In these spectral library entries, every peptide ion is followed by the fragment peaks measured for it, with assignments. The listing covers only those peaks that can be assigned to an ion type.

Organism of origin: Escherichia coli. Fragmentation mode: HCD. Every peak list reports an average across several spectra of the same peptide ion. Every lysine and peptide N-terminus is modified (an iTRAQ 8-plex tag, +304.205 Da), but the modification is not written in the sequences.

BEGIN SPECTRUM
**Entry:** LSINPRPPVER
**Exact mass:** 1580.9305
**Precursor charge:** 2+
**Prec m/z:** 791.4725
{158.094, 76} (y1-NH3)
{175.120, 1000} (y1)
{305.211, 296} (whole tag)
{390.300, 71} (a1)
{418.297, 351} (b1)
{487.318, 74} (b2-H2O)
{505.329, 125} (b2)
{580.307, 75} (y5-NH3)
{597.340, 259} (y5)
{618.416, 67} (b3)
{704.422, 94} (b10^2)
{732.459, 150} (b4)
{782.479, 68} (p-H2O^2)
{782.966, 379} (p-NH3^2)
{833.468, 88} (y7-NH3)
{947.511, 69} (y8-NH3)
{985.622, 80} (b6)
{1147.633, 103} (y10-NH3)
{1407.839, 100} (b10)
END SPECTRUM
Confidence: 0.99

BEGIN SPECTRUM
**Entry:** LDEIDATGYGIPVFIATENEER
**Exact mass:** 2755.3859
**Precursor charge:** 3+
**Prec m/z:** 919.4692
{102.056, 89} (immonium E)
{136.076, 1000} (immonium Y)
{169.134, 561} (internal PV-CO)
{175.120, 233} (y1)
{193.097, 123} (internal GY-CO)
{197.129, 527} (internal PV)
{221.092, 119} (internal GY)
{259.094, 141} (internal EE)
{278.114, 66} (internal GYG)
{304.161, 114} (y2)
{305.211, 108} (whole tag)
{344.198, 297} (internal PVF)
{418.296, 189} (b1)
{533.321, 214} (b2)
{547.250, 79} (y4)
{676.288, 66} (y5)
{775.450, 191} (b4)
{777.337, 184} (y6)
{848.378, 358} (y7)
{890.481, 304} (b5)
{1044.548, 61} (b7-H2O)
{1062.562, 103} (b7)
{1101.559, 86} (b8-H2O)
{1108.529, 299} (y9)
{1119.580, 335} (b8)
{1207.590, 65} (y10)
{1282.629, 87} (b9)
{1304.654, 979} (y11)
{1339.670, 392} (b10)
{1424.767, 50} (a11)
{1452.743, 76} (b11)
{1453.724, 75} (b11 iso1)
END SPECTRUM
Confidence: 0.99

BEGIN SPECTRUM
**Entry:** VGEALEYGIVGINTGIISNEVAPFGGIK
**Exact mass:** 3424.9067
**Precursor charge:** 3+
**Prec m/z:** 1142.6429
{136.077, 201} (immonium Y)
{143.119, 105} (internal GI-CO)
{171.114, 75} (internal GI)
{198.089, 79} (internal NT-H2O)
{202.084, 78} (internal SN)
{216.100, 280} (internal NT)
{244.095, 88} (internal NE)
{255.111, 74} (internal NTG-H2O)
{273.122, 122} (internal NTG)
{305.212, 151} (whole tag)
{331.126, 126} (internal SNE)
{359.174, 80} (internal PFGG)
{386.207, 136} (internal GINT)
{404.282, 368} (b1)
{444.213, 68} (internal ISNE)
{451.319, 618} (y1)
{461.305, 66} (b2)
{461.789, 109} (y6^2)
{472.259, 72} (internal PFGGI)
{564.406, 79} (y2)
{590.349, 171} (b3)
{621.428, 114} (y3)
{661.386, 239} (b4)
{668.382, 100} (y10^2)
{678.449, 274} (y4)
{774.472, 295} (b5)
{825.518, 102} (y5)
{903.515, 455} (b6)
{922.572, 1000} (y6)
{993.610, 437} (y7)
{1066.579, 273} (b7)
{1092.681, 167} (y8)
{1123.602, 645} (b8)
{1335.760, 418} (b10)
{1392.780, 240} (b11)
{1422.803, 118} (y11)
{1505.864, 154} (b12)
{1535.883, 75} (y12)
END SPECTRUM
Confidence: 0.99